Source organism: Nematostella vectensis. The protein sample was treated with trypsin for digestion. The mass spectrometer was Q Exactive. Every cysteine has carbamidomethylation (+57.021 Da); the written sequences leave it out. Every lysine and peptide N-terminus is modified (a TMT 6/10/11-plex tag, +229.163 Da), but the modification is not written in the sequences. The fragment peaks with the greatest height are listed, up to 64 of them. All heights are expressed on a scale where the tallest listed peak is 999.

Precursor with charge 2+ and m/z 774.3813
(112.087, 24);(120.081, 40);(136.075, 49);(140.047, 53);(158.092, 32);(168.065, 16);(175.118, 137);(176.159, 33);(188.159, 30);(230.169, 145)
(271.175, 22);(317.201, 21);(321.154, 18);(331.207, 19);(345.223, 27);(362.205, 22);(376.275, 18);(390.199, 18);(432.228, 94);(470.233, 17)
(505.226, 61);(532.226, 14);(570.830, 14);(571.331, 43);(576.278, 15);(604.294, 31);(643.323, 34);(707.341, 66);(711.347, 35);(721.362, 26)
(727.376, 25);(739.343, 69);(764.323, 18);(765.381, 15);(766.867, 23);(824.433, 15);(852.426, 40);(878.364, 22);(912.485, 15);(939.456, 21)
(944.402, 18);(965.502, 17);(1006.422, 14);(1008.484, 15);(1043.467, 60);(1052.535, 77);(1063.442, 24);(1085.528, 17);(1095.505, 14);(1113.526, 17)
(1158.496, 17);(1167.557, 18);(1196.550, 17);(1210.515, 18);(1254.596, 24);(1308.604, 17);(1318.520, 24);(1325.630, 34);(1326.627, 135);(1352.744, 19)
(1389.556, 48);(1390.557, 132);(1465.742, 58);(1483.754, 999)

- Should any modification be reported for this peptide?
  Yes, it is modified: oxidation on M10.

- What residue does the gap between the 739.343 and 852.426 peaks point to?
  The gap comes to 113.083. The residue that fits is leucine or isoleucine (L/I), residue mass 113.084.

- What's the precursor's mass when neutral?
  1546.748 Da, which is the difference m/z − 1.00728 multiplied by 2.

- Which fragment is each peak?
  175.118 (y1+ +R), 317.201 (b1+ +S), 432.228 (b2+ +D), 576.278 (b4+ +SG), 739.343 (b5+ +Y), 852.426 (b6+ +I), 939.456 (b7+ +S), 1113.526 (b9+ +SS), 158.092 (y1-NH3+), 271.175 (y2-NH3+), 965.502 (y9-CH4SO+), 1052.535 (y10-CH4SO+), 1167.557 (y11-CH4SO+), 1008.484 (b8-H2O+), 1095.505 (b9-H2O+), 1196.550 (b10-CH4SO+), 711.347 (a5+), 824.433 (a6+), 1085.528 (a9+), 765.381 (parent-H2O++), 112.087 (immonium R-NH3), 136.075 (immonium Y), 230.169 (cleaved tag)

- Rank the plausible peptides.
  * SDSGYISSSM(ox)LR | 0.99

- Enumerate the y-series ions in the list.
  y1.

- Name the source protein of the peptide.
  EF-hand domain-containing protein (NEMVEDRAFT_v1g106088, A7S688), residues 95 to 106.